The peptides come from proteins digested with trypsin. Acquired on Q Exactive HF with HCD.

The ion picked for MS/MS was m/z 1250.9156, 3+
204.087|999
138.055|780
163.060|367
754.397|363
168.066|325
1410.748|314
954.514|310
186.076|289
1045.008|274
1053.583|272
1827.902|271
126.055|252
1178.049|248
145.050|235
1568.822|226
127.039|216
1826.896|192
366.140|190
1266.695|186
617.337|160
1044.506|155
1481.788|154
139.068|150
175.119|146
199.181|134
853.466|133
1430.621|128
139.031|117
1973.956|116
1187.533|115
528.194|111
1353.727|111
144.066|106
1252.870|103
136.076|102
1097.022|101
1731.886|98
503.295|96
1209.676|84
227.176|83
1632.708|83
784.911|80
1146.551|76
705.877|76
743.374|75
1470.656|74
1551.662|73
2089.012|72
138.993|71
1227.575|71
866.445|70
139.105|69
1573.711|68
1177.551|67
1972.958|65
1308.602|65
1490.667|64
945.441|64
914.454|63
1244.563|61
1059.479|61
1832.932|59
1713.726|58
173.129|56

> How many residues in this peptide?
35 residues.

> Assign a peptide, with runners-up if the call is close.
#1 LIESYHSDNQGGEC[+57.0215]QEATYSAGSGGVVTVHNTQVR (99%)

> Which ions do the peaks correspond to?
754.397 = y6, 1410.748 = y14, 954.514 = y8, 1053.583 = y9, 1568.822 = y16, 1266.695 = y12, 617.337 = y5, 1481.788 = y15, 175.119 = y1, 199.181 = a2, 853.466 = y7, 1430.621 = b13, 1187.533 = b10, 1353.727 = y13, 136.076 = imm. Y, 1731.886 = y17, 503.295 = y4, 1209.676 = y11, 227.176 = b2, 784.911 = y16^2+, 705.877 = y14^2+, 743.374 = b6, 866.445 = y17^2+, 945.441 = b8, 1244.563 = b11, 1059.479 = b9, 1832.932 = y18

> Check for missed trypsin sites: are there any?
None present.

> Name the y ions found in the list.
y1, y4, y5, y6, y7, y8, y9, y11, y12, y13, y14, y15, y16, y17 and y18.

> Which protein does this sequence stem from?
Apolipoprotein D (692624, A0A8R2GCQ3), residues 765 to 799 (not unique: other genes encoding it, 2).

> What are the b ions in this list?
b2, b6, b8, b9, b10, b11 and b13.